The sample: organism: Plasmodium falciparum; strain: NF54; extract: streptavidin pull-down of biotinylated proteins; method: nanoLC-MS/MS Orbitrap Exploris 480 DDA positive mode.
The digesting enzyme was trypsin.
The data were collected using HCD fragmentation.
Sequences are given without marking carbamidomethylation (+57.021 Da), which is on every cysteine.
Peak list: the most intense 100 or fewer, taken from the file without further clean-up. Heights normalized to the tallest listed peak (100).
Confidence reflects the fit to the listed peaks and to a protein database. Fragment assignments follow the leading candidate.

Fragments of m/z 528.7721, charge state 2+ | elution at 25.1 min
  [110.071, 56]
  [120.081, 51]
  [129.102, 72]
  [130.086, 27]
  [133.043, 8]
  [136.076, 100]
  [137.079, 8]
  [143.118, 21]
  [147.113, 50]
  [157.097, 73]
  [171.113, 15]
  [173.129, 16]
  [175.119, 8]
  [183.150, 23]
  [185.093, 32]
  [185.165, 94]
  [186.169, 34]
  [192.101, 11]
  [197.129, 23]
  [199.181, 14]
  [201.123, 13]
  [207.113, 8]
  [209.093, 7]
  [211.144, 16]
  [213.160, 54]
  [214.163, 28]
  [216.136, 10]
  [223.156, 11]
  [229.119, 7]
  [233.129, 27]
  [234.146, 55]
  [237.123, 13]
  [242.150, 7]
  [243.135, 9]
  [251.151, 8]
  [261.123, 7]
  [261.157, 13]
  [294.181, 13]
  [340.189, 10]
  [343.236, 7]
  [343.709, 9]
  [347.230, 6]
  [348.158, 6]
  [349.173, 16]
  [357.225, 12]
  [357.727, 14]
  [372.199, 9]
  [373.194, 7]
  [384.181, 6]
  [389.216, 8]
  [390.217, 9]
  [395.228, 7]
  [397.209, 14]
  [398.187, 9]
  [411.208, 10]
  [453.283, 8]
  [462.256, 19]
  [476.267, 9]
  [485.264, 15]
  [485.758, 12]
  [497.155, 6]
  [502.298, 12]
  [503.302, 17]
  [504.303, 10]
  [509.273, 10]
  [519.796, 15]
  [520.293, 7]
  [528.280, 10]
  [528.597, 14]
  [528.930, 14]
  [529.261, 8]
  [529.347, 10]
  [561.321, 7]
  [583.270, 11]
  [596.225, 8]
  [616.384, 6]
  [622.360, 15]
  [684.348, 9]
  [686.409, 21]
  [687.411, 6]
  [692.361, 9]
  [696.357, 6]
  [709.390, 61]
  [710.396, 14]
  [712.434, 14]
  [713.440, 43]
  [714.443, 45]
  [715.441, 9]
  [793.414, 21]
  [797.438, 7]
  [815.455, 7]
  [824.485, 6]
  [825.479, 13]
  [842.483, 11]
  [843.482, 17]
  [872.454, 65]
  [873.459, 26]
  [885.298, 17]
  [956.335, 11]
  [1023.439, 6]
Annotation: 120.081 (imm F), 129.102 (y1-H2O+), 130.086 (y1-NH3+), 136.076 (imm Y), 137.079 (imm Y isotope), 147.113 (y1+), 157.097 (a2+), 185.093 (b2+), 294.181 (y2+), 348.158 (b3+), 395.228 (y3+), 485.264 (y8++), 509.273 (y4+), 622.360 (y5+), 692.361 (y6-NH3+), 709.390 (y6+), 710.396 (y6+ isotope), 872.454 (y7+), 873.459 (y7+ isotope)
Peptide: SPYSLNTFK
How sure: 0.99
Modifications: none; Chemical formula: C49H73N11O15; Calculated mass: 1055.5288 Da; Mass error: +0.8 ppm; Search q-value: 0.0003; Precursor neutral mass: 1055.530 Da; Order not shown by the fragments: none